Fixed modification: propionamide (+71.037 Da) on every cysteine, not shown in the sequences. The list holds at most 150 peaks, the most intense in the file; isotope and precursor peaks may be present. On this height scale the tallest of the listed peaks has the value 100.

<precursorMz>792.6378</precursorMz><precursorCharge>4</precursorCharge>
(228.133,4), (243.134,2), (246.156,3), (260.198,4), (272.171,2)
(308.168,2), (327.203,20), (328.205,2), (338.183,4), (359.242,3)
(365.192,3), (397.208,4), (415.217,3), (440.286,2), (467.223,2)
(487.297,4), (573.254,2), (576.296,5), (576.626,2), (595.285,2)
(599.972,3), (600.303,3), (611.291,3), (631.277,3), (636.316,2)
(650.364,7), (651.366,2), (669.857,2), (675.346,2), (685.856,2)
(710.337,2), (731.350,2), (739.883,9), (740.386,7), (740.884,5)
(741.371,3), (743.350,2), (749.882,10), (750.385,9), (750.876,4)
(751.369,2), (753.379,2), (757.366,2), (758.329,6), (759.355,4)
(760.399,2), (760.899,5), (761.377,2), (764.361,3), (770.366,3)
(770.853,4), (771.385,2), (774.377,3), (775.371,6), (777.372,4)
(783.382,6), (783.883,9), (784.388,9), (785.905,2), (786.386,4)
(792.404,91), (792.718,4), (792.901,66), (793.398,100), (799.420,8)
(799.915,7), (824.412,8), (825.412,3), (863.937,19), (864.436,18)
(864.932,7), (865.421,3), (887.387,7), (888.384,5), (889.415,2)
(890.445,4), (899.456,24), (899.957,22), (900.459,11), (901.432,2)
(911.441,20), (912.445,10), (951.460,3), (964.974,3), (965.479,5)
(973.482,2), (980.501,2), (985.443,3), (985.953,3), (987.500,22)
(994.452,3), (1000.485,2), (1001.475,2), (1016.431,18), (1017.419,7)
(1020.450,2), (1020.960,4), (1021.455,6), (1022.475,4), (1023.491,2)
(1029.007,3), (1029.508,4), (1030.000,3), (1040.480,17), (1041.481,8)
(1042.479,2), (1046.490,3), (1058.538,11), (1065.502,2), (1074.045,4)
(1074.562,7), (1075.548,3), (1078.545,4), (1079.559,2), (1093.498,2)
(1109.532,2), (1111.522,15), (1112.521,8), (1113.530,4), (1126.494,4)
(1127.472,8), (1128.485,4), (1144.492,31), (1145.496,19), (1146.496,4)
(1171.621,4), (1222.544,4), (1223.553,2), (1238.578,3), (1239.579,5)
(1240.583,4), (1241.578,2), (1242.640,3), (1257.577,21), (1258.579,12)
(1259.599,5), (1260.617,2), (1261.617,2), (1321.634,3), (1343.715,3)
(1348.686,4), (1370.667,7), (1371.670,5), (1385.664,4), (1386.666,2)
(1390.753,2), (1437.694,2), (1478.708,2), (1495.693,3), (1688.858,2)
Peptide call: VQHLALHAFHNTEVEAMQAESCYQLAR
Reliability: 0.99
Chemical formula: C137H211N41O42S2
Calculated mass: 3166.5077 Da
Bonds covered: 16 of 26
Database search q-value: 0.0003
Source protein: RNA polymerase-associated protein CTR9 homolog (CTR9, Q6PD62)
Taxon: Homo sapiens
Neutral mass: 3166.522 Da
Residues whose order the peaks leave open: L4-E13, A26-R27
Fragment annotation: 228.133 [b2+], 246.156 [y2+], 359.242 [y3+], 365.192 [b3+], 487.297 [y4+], 576.296 [b15+++], 576.626 [b15+++ isotope], 599.972 [b16+++], 600.303 [b16+++ isotope], 611.291 [y10-H2O++], 650.364 [y5+], 651.366 [y5+ isotope], 741.371 [b13-NH3++], 749.882 [b13++], 750.385 [b13++ isotope], 799.420 [b14++], 799.915 [b14++ isotope], 824.412 [y6+], 825.412 [y6+ isotope], 863.937 [b15++], 864.436 [b15++ isotope], 864.932 [b15++ 2nd isotope], 890.445 [b16-H2O++], 899.456 [b16++], 899.957 [b16++ isotope], 900.459 [b16++ 2nd isotope], 911.441 [y7+], 912.445 [y7+ isotope], 964.974 [b17++], 965.479 [b17++ isotope], 1022.475 [y8-H2O+], 1023.491 [y26+++], 1029.007 [b18++], 1029.508 [b18++ isotope], 1040.480 [y8+], 1041.481 [y8+ isotope], 1042.479 [y8+ 2nd isotope], 1093.498 [y9-H2O+], 1111.522 [y9+], 1112.521 [y9+ isotope], 1113.530 [y9+ 2nd isotope], 1222.544 [y10-NH3+], 1223.553 [y10-NH3+ isotope], 1239.579 [y10+], 1240.583 [y10+ isotope], 1241.578 [y10+ 2nd isotope], 1259.599 [b22++]

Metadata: The sample was obtained from Homo sapiens. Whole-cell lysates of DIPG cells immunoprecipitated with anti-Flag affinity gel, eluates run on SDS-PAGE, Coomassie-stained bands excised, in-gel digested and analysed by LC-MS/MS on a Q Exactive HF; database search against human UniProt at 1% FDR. Sample conditions: material: anti-Flag immunoprecipitate from whole-cell lysate; extract: Flag affinity pull-down, SDS-PAGE gel bands. Proteins were subjected to digestion with trypsin. Mass spectrometer: Q Exactive HF. Fragmentation method: HCD.